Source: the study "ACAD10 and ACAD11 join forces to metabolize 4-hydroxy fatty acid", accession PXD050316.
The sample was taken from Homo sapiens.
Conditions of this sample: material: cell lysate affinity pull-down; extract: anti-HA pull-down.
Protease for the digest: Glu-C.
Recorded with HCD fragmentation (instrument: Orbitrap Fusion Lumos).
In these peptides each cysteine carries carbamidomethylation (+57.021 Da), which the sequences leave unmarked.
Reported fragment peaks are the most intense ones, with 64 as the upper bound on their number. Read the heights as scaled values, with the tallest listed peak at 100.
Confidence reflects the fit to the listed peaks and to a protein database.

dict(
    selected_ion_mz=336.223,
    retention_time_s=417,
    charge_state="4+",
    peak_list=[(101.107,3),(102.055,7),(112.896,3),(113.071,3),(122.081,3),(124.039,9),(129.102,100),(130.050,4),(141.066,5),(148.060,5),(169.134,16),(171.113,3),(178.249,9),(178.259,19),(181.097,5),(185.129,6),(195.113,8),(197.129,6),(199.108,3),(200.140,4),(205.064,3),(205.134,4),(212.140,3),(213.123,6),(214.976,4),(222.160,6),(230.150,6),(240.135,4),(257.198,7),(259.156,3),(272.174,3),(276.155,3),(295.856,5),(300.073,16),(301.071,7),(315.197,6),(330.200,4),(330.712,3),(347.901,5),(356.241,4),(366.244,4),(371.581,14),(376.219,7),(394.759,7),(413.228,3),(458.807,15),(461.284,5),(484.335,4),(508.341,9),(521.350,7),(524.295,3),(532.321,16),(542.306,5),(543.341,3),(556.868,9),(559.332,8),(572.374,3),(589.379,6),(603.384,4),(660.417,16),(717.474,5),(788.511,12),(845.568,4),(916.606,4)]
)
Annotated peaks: 461.284 = y4, 532.321 = y5, 660.417 = y6, 330.712 = y6 2+, 788.511 = y7, 394.759 = y7 2+, 916.606 = y8, 458.807 = y8 2+, 508.341 = y9 2+, 556.868 = y10 2+, 371.581 = y10 3+, 230.150 = b2, 212.140 = b2-H2O, 213.123 = b2-NH3, 101.107 = a1, 356.241 = KAR internal, 484.335 = KKAR internal
Proposed peptides:
#1 KTPVKKKARKSA [very high, 99%]
PTMs: none
Chemical formula: C59H112N20O15
Monoisotopic mass: 1340.8616 Da
Cleavages seen: 7 of 11
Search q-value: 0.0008
From protein: Histone H1.4 (H1-4, P10412)
Residues: 17-28
Taxon: Homo sapiens
Neutral mass: 1340.863 Da
Cleavage: one end was not made by the enzyme